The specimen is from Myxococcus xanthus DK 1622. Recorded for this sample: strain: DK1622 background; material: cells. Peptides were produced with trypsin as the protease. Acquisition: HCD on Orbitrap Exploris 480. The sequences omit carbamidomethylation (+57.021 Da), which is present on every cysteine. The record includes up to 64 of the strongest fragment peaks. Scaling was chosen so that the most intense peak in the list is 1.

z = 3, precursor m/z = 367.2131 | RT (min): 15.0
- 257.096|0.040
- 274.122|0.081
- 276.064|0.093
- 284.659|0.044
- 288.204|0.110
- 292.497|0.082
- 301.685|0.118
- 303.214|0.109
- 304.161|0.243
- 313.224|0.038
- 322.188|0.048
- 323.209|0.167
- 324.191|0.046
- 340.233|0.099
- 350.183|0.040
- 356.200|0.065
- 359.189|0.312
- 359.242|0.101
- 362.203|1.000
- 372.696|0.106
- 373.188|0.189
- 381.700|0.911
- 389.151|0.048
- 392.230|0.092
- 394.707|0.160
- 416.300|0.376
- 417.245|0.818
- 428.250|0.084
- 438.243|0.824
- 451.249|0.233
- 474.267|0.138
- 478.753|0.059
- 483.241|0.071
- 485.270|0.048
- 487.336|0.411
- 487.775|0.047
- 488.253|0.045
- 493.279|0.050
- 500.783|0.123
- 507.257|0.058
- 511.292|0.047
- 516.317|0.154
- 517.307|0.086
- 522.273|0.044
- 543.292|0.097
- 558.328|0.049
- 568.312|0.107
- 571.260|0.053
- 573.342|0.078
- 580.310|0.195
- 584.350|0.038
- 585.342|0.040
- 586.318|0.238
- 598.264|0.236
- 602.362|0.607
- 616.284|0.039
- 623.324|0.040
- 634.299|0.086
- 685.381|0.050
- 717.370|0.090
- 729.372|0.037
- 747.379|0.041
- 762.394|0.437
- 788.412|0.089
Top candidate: VVLAHSGAFAK, 0.90
Calculated monoisotopic mass: 1098.6186 Da | Intensity explained: 12% | Bonds covered: 6 of 10 | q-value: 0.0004 | Species: Myxococcus xanthus | Precursor neutral mass: 1098.617 Da
Fragment matches: y7-H2O^2+ (350.18); y7^2+ (359.19); y8^2+ (394.71); y9^2+ (451.25); y5 (493.28); y10^2+ (500.78); y6 (580.31); y7 (717.37); y8 (788.41)
Looks chimeric with: QVLCDALRK, 3+, precursor 368.21. Ions: y2 (303.21); y3 (416.30); y4 (487.34); y5 (602.36); y6 (762.39)